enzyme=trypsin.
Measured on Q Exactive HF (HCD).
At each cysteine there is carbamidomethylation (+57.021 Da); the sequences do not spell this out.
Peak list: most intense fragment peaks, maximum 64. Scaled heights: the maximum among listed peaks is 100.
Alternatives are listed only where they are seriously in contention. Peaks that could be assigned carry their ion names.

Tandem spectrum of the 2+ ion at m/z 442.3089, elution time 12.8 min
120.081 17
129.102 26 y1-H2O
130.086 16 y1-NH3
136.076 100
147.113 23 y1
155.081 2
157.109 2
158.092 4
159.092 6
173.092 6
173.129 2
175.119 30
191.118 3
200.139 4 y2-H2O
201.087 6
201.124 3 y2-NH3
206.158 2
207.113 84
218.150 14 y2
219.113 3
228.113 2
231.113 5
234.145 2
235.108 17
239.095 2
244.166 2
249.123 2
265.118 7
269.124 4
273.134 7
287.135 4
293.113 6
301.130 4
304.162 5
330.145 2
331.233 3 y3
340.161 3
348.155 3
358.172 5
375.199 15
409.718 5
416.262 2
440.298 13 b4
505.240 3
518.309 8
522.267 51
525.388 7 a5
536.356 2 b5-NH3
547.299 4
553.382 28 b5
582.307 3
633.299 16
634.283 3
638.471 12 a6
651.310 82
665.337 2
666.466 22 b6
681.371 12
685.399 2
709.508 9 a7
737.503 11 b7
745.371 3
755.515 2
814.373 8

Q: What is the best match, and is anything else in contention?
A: RALVILAK
Assignment confidence: secure
Close rivals: none
Further peaks fit a co-eluting peptide: AYEFAER/2 at m/z 443.21, with y1 175.119, b2 235.108, y2 304.162, y3 375.199, y4 522.267, y5 651.310, y6 814.373